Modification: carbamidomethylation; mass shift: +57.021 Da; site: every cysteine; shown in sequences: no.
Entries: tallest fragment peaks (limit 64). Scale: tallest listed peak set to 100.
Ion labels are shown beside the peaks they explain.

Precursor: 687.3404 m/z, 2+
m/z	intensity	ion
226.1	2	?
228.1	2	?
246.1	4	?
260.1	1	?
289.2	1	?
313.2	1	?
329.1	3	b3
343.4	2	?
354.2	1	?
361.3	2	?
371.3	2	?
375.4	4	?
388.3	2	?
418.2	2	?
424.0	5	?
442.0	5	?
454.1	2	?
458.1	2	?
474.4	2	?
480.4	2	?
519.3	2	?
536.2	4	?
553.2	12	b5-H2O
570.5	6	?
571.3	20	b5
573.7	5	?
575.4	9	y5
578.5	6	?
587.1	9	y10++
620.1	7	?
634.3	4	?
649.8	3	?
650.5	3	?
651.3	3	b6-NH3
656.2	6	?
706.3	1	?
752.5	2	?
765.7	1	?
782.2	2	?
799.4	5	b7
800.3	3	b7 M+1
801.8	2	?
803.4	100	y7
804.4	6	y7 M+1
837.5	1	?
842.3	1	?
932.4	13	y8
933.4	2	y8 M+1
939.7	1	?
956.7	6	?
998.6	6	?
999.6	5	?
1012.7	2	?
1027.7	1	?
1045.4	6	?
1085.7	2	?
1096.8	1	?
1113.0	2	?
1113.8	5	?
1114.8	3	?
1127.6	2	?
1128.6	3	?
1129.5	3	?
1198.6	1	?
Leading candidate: SIQLEPMPSSER (99%)
Calculated monoisotopic mass: 1372.6657 Da
Mass error: +0.4 ppm
Share of listed intensity explained: 55%
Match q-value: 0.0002
Neutral mass: 1372.666 Da
Order not shown by the fragments: S1-I2, P6-M7, P8-R12

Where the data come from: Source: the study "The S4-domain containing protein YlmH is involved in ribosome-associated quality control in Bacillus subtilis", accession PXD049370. Source species: Bacillus subtilis subsp. subtilis str. 168. The sample: strain: 168; material: cells; medium: LB; extract: anti-FLAG affinity pull-down, in-gel tryptic digest. Digestion enzyme: trypsin. Spectra from Q Exactive Plus. Fragments were measured at unit resolution, so match them within 0.5 m/z.